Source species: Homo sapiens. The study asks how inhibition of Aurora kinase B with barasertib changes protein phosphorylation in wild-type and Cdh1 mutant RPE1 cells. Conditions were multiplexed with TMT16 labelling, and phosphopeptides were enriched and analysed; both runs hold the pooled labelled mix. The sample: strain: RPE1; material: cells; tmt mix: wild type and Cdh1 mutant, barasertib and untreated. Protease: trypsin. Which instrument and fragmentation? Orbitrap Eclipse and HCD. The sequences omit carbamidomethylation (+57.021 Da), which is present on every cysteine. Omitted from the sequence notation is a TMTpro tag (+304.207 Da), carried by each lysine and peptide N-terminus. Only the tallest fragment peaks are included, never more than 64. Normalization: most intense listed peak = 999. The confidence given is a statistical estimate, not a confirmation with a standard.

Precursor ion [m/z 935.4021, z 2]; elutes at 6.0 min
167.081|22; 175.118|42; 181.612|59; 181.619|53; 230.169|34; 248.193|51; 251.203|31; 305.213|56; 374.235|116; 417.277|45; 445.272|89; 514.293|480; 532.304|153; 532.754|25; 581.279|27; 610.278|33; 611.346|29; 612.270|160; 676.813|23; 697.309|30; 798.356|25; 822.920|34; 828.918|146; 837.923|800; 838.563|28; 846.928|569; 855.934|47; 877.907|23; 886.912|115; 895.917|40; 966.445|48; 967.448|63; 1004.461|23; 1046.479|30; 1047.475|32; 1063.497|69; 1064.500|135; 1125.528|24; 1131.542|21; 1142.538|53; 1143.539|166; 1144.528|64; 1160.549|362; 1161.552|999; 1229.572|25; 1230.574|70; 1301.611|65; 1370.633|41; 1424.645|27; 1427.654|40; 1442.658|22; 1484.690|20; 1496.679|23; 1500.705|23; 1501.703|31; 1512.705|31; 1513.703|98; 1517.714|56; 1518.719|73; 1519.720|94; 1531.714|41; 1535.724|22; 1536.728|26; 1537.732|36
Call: S(ph)AS(ph)PPPATSSSSSSR, probability 99%
Formula: C63[13C]7H119N19[15N]2O34P2
Monoisotopic mass: 1868.7879 Da
Mass error: +0.9 ppm
Backbone bonds with an ion: 7 of 14
Protein: Splicing factor, arginine/serine-rich 19 (SCAF1, Q9H7N4)
Location: 612-626
Species: Homo sapiens
Neutral mass: 1868.790 Da
Stretches of unproven order: S1-S3, P6-A7
Marked peaks: 175.12 y1; 305.21 intact tag; 445.27 b2-H3PO4; 610.28 y6; 612.27 b3-H3PO4; 697.31 y7; 798.36 y8; 966.45 y10; 1046.48 y11-NH3; 1047.48 y11-NH3 13C; 1063.50 y11; 1142.54 y12-H2O; 1160.55 y12; 1229.57 y13-H3PO4